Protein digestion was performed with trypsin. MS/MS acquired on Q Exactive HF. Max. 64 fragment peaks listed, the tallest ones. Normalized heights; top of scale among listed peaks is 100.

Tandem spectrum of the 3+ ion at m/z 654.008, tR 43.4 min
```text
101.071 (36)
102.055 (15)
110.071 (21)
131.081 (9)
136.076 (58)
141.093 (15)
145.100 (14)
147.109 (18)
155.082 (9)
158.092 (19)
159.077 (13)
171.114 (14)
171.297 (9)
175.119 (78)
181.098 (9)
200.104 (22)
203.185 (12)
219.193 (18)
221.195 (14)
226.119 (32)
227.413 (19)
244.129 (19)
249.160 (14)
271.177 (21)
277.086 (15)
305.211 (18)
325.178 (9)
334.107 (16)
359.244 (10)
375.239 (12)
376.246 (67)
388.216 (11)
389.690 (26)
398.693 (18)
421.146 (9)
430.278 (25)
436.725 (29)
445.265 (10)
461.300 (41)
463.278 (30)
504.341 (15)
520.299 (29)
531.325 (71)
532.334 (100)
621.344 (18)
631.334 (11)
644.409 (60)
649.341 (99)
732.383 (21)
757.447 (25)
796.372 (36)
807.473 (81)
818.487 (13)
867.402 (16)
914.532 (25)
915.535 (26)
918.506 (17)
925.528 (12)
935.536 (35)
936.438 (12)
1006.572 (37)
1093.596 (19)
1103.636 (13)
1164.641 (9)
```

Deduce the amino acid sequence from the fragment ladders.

Precursor at m/z 654.008 and 3+, hence neutral mass 1959.002 Da.

The y series is read from the C-terminus and starts from water plus a proton (19.018):
y1 175.119: +156.101 = R
y3 359.244: +184.125 = maybe A + L/I; order not shown
y4 430.278: +71.034 = A
y5 531.325: +101.047 = T
y6 644.409: +113.084 = L/I
y7 807.473: +163.064 = Y
y8 935.536: +128.063 = Q
y9 1006.572: +71.036 = A
y10 1093.596: +87.024 = S
y11 1164.641: +71.045 = A
The gap from the last y ion to the whole peptide (MH+) is 795.37, which corresponds to an open gap

Take a proton (1.007) as the start and read the b series from the N-terminus:
b1 376.246: +375.239 = A with the terminal +304.21
b2 463.278: +87.032 = S
b3 520.299: +57.021 = G
b4 649.341: +129.042 = E
b5 796.372: +147.031 = M(+15.99)
b6 867.402: +71.030 = A

So far the sequence reads [iTRAQ8plex]-ASGEM[Oxidation]ASAQYLTA<gap 184.125>R, with masses in place of the unread parts. L is written for L/I.

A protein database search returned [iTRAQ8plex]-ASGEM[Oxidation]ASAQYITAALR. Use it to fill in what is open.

184.125: AL, 184.121 by calculation
Calculated mass 1959.004 Da; observed 1959.002 Da.

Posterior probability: 99%
Fragment matches: [(175.119, "y1"), (359.244, "y3"), (430.278, "y4"), (531.325, "y5"), (644.409, "y6"), (807.473, "y7"), (935.536, "y8"), (1006.572, "y9"), (1093.596, "y10"), (1164.641, "y11"), (376.246, "b1"), (463.278, "b2"), (520.299, "b3"), (649.341, "b4"), (796.372, "b5"), (867.402, "b6"), (158.092, "y1-NH3"), (271.177, "y2-NH3"), (918.506, "y8-NH3"), (445.265, "b2-H2O"), (631.334, "b4-H2O"), (732.383, "b5-CH4SO"), (936.438, "b7-H2O"), (131.081, "AS-CO internal"), (159.077, "AS internal"), (200.104, "AQ internal"), (226.119, "TAA-H2O internal"), (244.129, "TAA internal"), (277.086, "EM[Oxidation] internal"), (334.107, "GEM[Oxidation] internal"), (101.071, "Imm-Q"), (102.055, "Imm-E"), (136.076, "Imm-Y"), (305.211, "cleaved tag")]